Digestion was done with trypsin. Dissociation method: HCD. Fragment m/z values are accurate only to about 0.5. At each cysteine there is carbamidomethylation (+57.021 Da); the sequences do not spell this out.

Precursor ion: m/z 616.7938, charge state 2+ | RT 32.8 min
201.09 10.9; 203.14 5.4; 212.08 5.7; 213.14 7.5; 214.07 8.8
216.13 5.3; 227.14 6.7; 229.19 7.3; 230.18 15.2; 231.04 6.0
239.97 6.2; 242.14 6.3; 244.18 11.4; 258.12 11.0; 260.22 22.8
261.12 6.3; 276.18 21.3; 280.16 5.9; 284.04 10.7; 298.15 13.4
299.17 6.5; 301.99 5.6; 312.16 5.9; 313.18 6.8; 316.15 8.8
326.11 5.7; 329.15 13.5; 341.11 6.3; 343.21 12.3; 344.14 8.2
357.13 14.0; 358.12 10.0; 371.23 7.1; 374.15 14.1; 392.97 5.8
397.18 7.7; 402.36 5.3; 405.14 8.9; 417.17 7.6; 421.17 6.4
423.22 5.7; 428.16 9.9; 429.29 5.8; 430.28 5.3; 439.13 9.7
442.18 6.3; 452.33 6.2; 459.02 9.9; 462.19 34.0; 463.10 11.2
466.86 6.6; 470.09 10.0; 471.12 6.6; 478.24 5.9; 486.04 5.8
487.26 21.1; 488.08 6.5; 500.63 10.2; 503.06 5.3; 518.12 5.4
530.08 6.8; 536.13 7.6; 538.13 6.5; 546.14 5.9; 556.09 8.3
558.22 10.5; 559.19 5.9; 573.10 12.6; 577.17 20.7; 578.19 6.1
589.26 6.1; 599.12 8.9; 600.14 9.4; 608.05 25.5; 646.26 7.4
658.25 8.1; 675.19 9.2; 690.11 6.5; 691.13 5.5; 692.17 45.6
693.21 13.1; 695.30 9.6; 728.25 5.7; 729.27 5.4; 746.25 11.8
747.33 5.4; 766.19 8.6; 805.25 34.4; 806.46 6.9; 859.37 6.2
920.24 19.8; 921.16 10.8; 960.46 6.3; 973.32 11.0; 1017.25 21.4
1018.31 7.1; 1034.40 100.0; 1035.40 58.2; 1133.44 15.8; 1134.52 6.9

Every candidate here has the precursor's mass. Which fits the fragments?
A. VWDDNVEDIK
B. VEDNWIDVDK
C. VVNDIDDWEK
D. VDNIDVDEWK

Answer: C

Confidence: secure
Ions assigned: {"y2-H2O": 258.12, "y2": 276.18, "b3": 313.18, "b4": 428.16, "y3": 462.19, "y3 13C": 463.10, "y4": 577.17, "y4 13C": 578.19, "y5-NH3": 675.19, "y5": 692.17, "y5 13C": 693.21, "y6": 805.25, "y7": 920.24, "y7 13C": 921.16, "y8": 1034.40, "y8 13C": 1035.40, "y9": 1133.44, "y9 13C": 1134.52}